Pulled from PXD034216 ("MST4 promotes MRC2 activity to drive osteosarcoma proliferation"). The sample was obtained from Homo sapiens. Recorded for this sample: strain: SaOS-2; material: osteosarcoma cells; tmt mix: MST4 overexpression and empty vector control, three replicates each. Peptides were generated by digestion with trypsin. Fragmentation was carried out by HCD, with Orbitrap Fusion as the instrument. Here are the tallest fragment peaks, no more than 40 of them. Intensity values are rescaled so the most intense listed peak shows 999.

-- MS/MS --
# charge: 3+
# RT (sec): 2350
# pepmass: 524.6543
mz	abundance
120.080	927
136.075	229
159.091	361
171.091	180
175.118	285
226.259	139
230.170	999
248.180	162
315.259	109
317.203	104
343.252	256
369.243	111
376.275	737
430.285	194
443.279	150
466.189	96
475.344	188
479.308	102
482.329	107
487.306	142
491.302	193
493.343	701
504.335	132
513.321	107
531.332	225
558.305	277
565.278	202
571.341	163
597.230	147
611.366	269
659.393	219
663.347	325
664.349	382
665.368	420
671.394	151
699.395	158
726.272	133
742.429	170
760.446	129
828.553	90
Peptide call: (+229.16)-AAAQQLGEVVK(+229.16)
Match confidence: probable
Modifications: a TMT 6/10/11-plex tag on the N-terminus and a TMT 6/10/11-plex tag on K11; Monoisotopic mass: 1570.9448 Da; Precursor error: -2.4 ppm; Explained intensity: 24%; Backbone bonds with an ion: 5 of 10; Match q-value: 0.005; From protein: TATA-binding protein-associated factor 172 (BTAF1, O14981); Position in protein: 24-34; Organism: Homo sapiens; Neutral mass: 1570.941 Da
Fragment assignments:
ion	m/z
y1	376.275
y2	475.344
b3	443.279
b4	571.341
b5	699.395
cleaved tag	230.170